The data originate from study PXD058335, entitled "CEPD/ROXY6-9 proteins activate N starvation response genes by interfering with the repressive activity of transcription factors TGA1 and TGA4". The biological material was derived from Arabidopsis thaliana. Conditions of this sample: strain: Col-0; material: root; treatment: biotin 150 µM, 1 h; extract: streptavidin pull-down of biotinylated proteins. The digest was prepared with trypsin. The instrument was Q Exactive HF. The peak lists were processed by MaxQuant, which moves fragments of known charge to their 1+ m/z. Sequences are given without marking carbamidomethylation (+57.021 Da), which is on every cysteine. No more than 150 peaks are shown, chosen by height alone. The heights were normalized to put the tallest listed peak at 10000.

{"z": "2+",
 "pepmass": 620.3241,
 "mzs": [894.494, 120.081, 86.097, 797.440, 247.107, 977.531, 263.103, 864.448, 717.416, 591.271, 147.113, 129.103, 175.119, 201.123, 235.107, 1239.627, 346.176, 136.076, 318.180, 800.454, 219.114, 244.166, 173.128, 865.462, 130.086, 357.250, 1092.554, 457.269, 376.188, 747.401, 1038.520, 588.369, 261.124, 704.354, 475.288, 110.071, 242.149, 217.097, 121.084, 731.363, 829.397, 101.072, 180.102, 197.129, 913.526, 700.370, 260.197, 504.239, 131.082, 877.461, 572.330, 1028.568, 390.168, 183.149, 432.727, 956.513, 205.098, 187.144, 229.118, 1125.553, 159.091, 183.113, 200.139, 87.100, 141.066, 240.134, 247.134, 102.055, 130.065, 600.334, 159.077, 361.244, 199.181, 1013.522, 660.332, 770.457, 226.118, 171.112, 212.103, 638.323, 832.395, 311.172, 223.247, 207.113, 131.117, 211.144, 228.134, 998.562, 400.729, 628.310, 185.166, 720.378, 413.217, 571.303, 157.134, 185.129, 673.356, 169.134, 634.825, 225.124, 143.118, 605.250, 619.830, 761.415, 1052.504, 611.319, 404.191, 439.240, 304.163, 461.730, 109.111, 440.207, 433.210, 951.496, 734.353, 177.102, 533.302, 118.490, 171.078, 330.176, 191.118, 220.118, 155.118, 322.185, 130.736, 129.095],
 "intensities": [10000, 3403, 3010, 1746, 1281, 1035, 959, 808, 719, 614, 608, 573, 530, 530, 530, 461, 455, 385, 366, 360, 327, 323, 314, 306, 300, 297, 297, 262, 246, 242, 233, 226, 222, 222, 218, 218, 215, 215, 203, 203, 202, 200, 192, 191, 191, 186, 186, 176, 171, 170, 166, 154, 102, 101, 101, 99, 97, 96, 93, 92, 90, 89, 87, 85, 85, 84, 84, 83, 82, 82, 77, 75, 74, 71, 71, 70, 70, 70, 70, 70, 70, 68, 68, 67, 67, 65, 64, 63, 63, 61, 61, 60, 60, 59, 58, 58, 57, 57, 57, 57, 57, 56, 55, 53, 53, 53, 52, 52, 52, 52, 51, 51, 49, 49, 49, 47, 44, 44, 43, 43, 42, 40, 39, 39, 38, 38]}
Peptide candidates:
1) FDIM(ox)ELNTIK (confidence 90%)
Chemical formula: C55H90N12O18S; Mass error: +9.6 ppm; Bonds covered: 9 of 9; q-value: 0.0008; Observed mass: 1238.634 Da
Ions assigned:
86.10,L/I immonium
87.10,L/I immonium isotope
102.06,E immonium
120.08,F immonium
121.08,F immonium isotope
129.10,y1-H2O
130.09,y1-NH3
147.11,y1
235.11,a2
260.20,y2
263.10,b2
361.24,y3
376.19,b3
390.17,int. IM(ox)E
400.73,y7-CH4SO++
432.73,y7++
475.29,y4
588.37,y5
611.32,p-H2O++
717.42,y6
800.45,y7-CH4SO
864.45,y7
977.53,y8
1028.57,y9-CH4SO
1092.55,y9
1239.63,p